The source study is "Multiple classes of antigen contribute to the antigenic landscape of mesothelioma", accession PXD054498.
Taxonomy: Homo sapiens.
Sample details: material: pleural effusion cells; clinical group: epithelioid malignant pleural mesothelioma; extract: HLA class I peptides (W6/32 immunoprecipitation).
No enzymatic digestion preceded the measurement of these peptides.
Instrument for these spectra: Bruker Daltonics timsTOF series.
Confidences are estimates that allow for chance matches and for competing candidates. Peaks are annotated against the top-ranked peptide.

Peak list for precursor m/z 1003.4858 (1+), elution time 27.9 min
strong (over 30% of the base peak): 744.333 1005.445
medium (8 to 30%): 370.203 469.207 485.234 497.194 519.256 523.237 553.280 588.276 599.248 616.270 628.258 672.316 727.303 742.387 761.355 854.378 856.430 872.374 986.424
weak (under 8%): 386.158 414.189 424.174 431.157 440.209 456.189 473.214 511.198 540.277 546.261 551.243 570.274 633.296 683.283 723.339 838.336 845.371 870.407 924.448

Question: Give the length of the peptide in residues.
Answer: Number of residues: 9.

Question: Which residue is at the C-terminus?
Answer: L/I (leucine or isoleucine).

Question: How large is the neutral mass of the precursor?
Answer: 1002.479 Da, the result of (m/z minus 1.00728) times 1.

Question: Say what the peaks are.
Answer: b7+ = 744.333, b8+ = 872.374, b5+ = 485.234, b7-NH3+ = 727.303, y4+ = 519.256, b8-H2O+ = 854.378, b6+ = 616.270, a6+ = 588.276, y3-H2O+ = 370.203, b6-NH3+ = 599.248, parent-NH3+ = 986.424, NVMQ internal = 473.214, b4+ = 386.158, EANV internal = 414.189

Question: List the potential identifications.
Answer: AEANVMQQL (near certain, 99%)

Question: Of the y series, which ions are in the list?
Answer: y4.

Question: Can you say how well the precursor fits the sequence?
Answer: Calculated m/z: 1003.4877; error: -1.9 ppm.